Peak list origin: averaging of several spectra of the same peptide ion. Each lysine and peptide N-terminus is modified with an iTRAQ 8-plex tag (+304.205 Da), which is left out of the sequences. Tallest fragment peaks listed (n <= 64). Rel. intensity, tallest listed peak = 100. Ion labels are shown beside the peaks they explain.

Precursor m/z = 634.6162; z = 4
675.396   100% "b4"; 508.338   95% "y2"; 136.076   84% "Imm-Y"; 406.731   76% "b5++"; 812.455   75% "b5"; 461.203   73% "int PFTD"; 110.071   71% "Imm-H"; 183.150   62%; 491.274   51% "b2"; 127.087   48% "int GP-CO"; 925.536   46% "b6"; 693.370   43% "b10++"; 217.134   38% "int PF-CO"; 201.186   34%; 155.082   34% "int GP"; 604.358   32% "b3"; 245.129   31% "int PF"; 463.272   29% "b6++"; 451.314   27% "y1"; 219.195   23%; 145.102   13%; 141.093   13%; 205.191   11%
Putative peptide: ADLAHLPFTDYLVGPIGK
Assignment confidence: highly likely, 90%
Formula: C105[13C]14H187N27[15N]2O31
Theoretical neutral mass: 2534.4358 Da
Explained intensity: 86%
From protein: Glutathione S-transferase F9 (GSTF9, O80852)

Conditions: The sample comes from Arabidopsis thaliana. Ions fragmented via HCD.